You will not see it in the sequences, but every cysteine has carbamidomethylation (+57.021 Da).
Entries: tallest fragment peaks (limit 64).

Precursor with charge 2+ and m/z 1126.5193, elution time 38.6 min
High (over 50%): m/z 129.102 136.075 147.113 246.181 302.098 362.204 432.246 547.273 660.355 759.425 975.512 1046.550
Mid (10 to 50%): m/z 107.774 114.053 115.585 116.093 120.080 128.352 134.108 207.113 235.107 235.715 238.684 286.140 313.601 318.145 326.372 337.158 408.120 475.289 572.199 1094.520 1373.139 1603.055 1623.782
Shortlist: {"AYTM(ox)FNKDDEYVVLDGEVK": "90%"}
Molecular formula: C100H150N22O35S
Intensity explained: 62%
Source protein: Protein translocase subunit SecA (secA, A0A0T7APW0)
Protein's organism: Prevotella intermedia
Measured neutral mass: 2251.024 Da
Marked peaks: y1 147.11 | y2 246.18 | y4 432.25 | y5 547.27 | y6 660.36 | y7 759.43 | b2 235.11 | y1-18 129.10 | b3-18 318.15 | a2 207.11 | prec-64^2 1094.52 | int(LDG) 286.14 | int(DGE) 302.10 | int(YVV) 362.20 | int(YVVL) 475.29 | Imm-F 120.08 | Imm-Y 136.08

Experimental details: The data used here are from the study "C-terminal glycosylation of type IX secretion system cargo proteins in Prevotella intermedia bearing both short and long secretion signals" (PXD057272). This one is from Prevotella intermedia ATCC 25611 = DSM 20706. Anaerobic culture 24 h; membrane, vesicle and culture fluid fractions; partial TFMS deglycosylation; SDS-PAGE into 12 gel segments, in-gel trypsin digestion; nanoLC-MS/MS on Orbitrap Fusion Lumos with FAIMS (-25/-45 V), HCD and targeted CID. Recorded for this sample: strain: ATCC 25611; medium: brain-heart infusion and tryptic soy broth with hemin, vitamin K and cysteine; time: 24 h growth. Cleavage enzyme: trypsin. The mass spectrometer used for acquisition was Orbitrap Fusion Lumos.